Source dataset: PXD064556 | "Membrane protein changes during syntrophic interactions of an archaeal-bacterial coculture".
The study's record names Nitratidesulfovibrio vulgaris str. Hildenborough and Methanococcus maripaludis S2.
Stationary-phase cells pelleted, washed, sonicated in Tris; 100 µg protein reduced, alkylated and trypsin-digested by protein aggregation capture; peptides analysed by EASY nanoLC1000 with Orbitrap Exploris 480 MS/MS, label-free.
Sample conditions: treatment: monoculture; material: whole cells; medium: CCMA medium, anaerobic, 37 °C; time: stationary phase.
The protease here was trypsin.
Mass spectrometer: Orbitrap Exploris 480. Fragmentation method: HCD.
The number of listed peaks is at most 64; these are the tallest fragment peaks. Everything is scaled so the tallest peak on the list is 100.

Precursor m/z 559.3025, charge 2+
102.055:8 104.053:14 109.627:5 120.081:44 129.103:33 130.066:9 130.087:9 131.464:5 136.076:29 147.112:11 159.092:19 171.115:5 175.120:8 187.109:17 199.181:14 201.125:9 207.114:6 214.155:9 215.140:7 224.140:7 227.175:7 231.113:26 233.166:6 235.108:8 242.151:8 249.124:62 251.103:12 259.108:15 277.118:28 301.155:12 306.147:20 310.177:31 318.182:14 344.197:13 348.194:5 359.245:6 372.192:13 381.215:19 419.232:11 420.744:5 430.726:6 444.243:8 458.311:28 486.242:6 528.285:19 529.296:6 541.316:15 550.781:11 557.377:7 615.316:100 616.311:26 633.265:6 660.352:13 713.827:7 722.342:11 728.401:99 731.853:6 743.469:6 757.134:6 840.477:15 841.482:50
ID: EFIISFAYK
Est. probability: 99%
Alternative assignments: none
Formula: C56H80N10O14
Error: +4.4 ppm
Share of listed intensity explained: 64%
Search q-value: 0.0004
Protein: Diaminopimelate decarboxylase (lysA, Q6LXZ3)
Residues: 63-71
Species: Methanococcus maripaludis
Order taken from the database: E1-F2
Ion assignments:
102.055 8 a1
104.053 14 ?
109.627 5 ?
120.081 44 F immonium
129.103 33 y1-18
130.066 9 ?
130.087 9 y1-17
131.464 5 ?
136.076 29 Y immonium
147.112 11 y1
159.092 19 ?
171.115 5 ?
175.120 8 ?
187.109 17 ?
199.181 14 internal II-28
201.125 9 internal IS
207.114 6 internal SF-28
214.155 9 ?
215.140 7 ?
224.140 7 ?
227.175 7 internal II
231.113 26 ?
233.166 6 ?
235.108 8 internal SF
242.151 8 ?
249.124 62 a2
251.103 12 ?
259.108 15 b2-18
277.118 28 b2
301.155 12 ?
306.147 20 internal SFA
310.177 31 y2
318.182 14 ?
344.197 13 ?
348.194 5 internal ISF
359.245 6 ?
372.192 13 b3-18
381.215 19 y3
419.232 11 internal ISFA
420.744 5 ?
430.726 6 ?
444.243 8 ?
458.311 28 ?
486.242 6 ?
528.285 19 y4
529.296 6 ?
541.316 15 ?
550.781 11 precursor-17(2+)
557.377 7 ?
615.316 100 y5
616.311 26 ?
633.265 6 ?
660.352 13 ?
713.827 7 ?
722.342 11 ?
728.401 99 y6
731.853 6 ?
743.469 6 ?
757.134 6 ?
840.477 15 ?
841.482 50 y7